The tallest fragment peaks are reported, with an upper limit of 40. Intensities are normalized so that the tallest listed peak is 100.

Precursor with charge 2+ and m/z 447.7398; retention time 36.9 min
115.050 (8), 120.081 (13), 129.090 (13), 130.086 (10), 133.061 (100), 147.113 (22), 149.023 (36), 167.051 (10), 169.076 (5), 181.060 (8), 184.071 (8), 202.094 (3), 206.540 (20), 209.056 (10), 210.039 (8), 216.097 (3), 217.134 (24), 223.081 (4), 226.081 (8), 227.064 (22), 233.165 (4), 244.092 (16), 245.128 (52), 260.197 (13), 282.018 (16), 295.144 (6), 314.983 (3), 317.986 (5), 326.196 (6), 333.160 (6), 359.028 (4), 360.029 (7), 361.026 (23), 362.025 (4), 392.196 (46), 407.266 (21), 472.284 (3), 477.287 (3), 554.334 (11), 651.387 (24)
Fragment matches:
y1+ +K 147.113
y2+ +L 260.197
y3+ +F 407.266
y4+ +F 554.334
y5+ +P 651.387
y5++ 326.196
b2+ +DQ 244.092
y1-NH3+ 130.086
b2-H2O+ 226.081
b2-NH3+ 227.064
a2+ 216.097
internal-PFF 392.196
immonium F 120.081
Candidate: DQPFFLK (almost certain, 99%)
PTMs: none
Molecular formula: C44H63N9O11
Calculated mass: 893.4647 Da
Precursor error: +0.4 ppm
Intensity explained: 35%
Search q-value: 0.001
From protein: CRISPR system Cmr subunit Cmr2 (cmr2, Q8U1S6)
Species: Pyrococcus furiosus
Precursor neutral mass: 893.465 Da
Residues whose order the peaks leave open: D1-Q2

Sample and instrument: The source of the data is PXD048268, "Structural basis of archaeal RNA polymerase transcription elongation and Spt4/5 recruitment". The specimen is from Pyrococcus furiosus. Structure-function study of archaeal RNA polymerase and Spt4/5 in Pyrococcus furiosus. Affinity purification-mass spectrometry compared His-tagged RNA polymerase (rpoD-tagged strain) pulldowns with a His-tag-only control strain to identify interacting proteins, four replicates each. His-tag pulldown on MagneHis beads from lysed cells, acetone precipitation, SDS-PAGE with 23 gel slices, in-gel trypsin digestion, C18 nanoLC, Q Exactive HF DDA Top30; Mascot-merged results per lane. Recorded for this sample: strain: HisOnly; material: His-tag affinity eluate from cell lysate; genotype: plasmid expressing 6xHis-tag only; treatment: pulldown bait: His-tag only (control); time: 12 hours growth; medium: half-strength SME with yeast extract, peptone, pyruvate; setting: 95 °C, anaerobic. The peptides come from proteins digested with trypsin. Instrument used: Q Exactive HF.